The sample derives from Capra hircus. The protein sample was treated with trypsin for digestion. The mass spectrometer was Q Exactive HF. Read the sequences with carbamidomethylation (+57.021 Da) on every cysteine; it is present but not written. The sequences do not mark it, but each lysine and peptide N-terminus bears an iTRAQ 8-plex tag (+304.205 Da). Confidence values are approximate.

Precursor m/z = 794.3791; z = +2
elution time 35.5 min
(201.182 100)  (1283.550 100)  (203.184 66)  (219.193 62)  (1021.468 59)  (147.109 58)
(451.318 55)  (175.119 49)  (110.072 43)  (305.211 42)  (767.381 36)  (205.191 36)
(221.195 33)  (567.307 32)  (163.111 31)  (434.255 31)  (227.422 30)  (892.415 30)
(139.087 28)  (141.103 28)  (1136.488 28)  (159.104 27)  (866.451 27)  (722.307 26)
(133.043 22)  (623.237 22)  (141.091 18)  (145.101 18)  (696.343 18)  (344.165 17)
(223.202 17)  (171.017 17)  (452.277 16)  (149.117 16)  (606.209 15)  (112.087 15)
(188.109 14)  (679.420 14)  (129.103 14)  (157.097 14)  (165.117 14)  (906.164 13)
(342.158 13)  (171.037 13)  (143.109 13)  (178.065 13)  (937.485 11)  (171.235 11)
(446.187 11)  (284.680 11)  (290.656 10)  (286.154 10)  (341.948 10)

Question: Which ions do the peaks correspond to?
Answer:
- y1+ +R, 175.12
- y4+ +CCQ, 623.24
- y5+ +V, 722.31
- y7+ +AV, 892.42
- y8+ +E, 1021.47
- y9+ +D, 1136.49
- b1+ +F, 452.28
- b2+ +D, 567.31
- b3+ +E, 696.34
- b4+ +A, 767.38
- b5+ +V, 866.45
- y2-NH3+, 286.15
- y3-NH3+, 446.19
- y4-NH3+, 606.21
- R-NH3 immonium, 112.09
- C(cam) immonium, 133.04
- intact tag, 305.21

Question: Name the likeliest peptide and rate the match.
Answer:
* FDEAVVCCQR (99%)

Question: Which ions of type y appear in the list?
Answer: y1, y4, y5, y7, y8 and y9.